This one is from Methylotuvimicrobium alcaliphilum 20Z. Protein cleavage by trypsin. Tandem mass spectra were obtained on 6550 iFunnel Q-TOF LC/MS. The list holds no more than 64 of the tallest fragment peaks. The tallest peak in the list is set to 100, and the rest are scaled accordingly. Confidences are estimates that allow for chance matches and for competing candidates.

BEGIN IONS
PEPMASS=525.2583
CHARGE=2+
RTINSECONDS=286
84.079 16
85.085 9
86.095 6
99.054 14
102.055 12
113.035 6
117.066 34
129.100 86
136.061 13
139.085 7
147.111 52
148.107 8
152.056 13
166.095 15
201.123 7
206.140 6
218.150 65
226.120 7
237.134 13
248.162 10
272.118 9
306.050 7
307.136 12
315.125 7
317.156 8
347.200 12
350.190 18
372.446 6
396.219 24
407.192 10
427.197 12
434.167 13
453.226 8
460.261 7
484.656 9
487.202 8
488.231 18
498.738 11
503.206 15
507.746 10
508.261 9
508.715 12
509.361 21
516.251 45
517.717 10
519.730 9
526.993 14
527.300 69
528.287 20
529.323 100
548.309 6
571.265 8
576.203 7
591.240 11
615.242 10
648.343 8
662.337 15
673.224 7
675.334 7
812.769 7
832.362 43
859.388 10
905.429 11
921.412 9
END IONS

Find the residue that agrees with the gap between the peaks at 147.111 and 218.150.
A difference of 71.039 is observed; it matches alanine (A), residue mass 71.037.

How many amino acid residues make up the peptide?
Residue count: 10.

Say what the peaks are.
y1 +K 147.111, y2 +A 218.150, y6 662.337, y8(2+) +DK 453.226, b5 503.206, b8 +SIE 832.362, y1-H2O 129.100, y2-NH3 201.123, y9-NH3(2+) 488.231, a2 117.066, prec-H2O(2+) 516.251, immonium K-NH3 84.079, immonium L/I 86.095, immonium E 102.055

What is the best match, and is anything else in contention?
  GSDKDSIEAK (confidence 98%)

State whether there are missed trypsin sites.
1, C-terminal to K4.

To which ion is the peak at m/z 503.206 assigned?
The signal at m/z 503.206 is annotated b5: the first 5 residues (GSDKD), charge 1+.